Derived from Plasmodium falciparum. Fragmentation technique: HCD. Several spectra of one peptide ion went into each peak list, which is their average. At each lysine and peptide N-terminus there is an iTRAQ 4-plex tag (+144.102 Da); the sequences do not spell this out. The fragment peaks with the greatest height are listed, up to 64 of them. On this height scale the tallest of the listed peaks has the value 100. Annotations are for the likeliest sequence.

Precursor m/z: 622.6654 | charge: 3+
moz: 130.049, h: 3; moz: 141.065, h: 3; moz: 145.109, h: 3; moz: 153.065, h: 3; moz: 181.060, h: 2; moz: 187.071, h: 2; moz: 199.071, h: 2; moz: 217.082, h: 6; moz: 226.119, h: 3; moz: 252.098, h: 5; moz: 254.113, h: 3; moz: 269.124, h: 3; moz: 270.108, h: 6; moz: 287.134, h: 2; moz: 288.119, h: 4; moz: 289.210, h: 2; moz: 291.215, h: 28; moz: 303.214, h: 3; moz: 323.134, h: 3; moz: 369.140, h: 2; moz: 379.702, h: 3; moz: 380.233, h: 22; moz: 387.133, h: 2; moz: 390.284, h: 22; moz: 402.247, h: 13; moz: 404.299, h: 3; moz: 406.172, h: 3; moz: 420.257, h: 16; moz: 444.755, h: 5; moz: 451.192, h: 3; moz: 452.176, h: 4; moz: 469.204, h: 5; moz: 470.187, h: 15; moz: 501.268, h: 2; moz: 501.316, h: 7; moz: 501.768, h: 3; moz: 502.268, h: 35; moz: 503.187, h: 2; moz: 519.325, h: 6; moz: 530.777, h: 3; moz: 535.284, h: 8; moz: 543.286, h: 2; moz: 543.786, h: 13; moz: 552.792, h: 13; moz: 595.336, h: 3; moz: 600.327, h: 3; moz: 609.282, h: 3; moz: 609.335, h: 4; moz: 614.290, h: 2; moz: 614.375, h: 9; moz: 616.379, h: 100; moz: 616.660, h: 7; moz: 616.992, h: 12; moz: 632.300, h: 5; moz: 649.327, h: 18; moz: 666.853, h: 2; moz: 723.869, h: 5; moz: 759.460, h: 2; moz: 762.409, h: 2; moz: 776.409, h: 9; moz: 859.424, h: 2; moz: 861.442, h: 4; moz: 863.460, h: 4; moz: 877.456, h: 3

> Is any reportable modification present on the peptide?
No.

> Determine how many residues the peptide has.
It has 12 residues.

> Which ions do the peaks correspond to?
145.109 → cleaved tag
199.071 → DT-18 internal
217.082 → DT internal
291.215 → y1
380.233 → b4^2
402.247 → y2-18
420.257 → y2
444.755 → b5^2
501.316 → IKD internal
502.268 → b6^2
535.284 → y3
543.786 → b7-18^2
552.792 → b7^2
600.327 → b8-18^2
609.335 → b8^2
616.660 → prec-18^3
616.992 → prec-17^3
632.300 → y4-17
649.327 → y4
723.869 → b10^2
759.460 → b4
762.409 → y5
863.460 → y6

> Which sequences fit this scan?
NIKDEDTINDEK (firm)

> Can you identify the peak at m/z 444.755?
For m/z 444.755, the assignment is b5^2: the first 5 residues (NIKDE), charge 2+.